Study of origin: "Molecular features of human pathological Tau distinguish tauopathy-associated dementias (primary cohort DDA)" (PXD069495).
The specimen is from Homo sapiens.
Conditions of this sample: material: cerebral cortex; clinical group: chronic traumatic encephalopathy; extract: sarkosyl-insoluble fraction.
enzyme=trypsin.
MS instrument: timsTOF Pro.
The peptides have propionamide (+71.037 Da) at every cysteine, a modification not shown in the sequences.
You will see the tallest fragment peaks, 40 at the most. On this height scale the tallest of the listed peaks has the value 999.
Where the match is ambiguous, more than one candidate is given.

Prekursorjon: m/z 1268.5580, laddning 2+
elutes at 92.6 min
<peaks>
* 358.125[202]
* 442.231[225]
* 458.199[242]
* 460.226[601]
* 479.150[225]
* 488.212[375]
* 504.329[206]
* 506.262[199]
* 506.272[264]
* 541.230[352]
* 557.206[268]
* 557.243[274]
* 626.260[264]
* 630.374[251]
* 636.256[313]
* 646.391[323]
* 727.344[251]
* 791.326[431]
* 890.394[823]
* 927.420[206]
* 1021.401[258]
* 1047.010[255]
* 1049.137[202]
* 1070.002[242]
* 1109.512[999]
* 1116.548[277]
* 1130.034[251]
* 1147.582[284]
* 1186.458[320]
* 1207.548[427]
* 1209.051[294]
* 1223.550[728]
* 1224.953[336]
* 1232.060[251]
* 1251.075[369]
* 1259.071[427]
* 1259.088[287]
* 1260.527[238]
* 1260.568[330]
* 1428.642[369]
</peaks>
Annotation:
b(4)	488.212
y(4)	506.262
b(5)-H2O	557.243
b(7)	791.326
b(8)	890.394
y(10)	1109.512
y(11)-NH3	1223.550
Leading candidate: [+27.9949]-IMQSSSEVGYDAMAGDFVNMVEK
Reliability: 40%
Other candidates: another sequence or form, 60%